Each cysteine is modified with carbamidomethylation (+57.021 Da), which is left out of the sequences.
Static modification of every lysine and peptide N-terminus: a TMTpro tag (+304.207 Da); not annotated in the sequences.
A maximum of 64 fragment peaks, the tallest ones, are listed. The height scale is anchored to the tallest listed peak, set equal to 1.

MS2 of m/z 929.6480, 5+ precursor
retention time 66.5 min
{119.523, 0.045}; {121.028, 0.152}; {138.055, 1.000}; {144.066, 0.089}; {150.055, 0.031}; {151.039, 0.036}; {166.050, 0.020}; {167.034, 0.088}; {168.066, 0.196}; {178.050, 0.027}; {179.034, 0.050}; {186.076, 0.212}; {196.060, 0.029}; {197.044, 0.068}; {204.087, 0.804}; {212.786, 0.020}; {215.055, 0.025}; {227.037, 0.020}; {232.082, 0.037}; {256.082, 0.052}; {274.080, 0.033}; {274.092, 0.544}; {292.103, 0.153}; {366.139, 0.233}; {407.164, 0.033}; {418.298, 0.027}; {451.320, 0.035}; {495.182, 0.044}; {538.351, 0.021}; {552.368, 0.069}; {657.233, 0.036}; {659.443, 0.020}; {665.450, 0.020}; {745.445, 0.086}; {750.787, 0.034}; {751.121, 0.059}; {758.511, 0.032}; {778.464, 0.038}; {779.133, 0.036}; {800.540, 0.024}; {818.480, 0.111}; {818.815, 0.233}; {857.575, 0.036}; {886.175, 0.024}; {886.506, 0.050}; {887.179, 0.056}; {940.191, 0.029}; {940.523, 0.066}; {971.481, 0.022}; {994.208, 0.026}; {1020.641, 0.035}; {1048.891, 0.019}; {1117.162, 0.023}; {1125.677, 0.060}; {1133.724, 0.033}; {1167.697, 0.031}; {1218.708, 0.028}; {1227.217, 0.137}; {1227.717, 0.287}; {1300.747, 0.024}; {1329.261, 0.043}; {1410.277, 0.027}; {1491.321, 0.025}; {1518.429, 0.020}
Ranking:
  LLQVVYLHSNNITK with an N-glycan of about 2394 Da, composition not settled (probable)
Fragment annotation: 138.06 (HexNAc fragment oxonium), 144.07 (HexNAc fragment oxonium), 168.07 (HexNAc-2H2O oxonium), 186.08 (HexNAc-H2O oxonium), 204.09 (HexNAc oxonium), 366.14 (HexHexNAc oxonium), 418.30 (b1), 451.32 (y1), 552.37 (y2), 659.44 (b3), 665.45 (y3), 750.79 (Y0 3+), 751.12 (Y0 3+ M+1), 758.51 (b4), 818.48 (Y1 3+), 818.82 (Y1 3+ M+1), 857.58 (b5), 886.18 (Y2 3+), 886.51 (Y2 3+ M+1), 940.19 (Y3 3+), 940.52 (Y3 3+ M+1), 994.21 (Y4 3+), 1020.64 (b6), 1125.68 (Y0 2+), 1133.72 (b7), 1227.22 (Y1 2+), 1227.72 (Y1 2+ M+1)

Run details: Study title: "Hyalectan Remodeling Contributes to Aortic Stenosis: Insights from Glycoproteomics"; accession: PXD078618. Species: Homo sapiens. The digest was prepared with trypsin. Data were collected with HCD fragmentation on Orbitrap Ascend.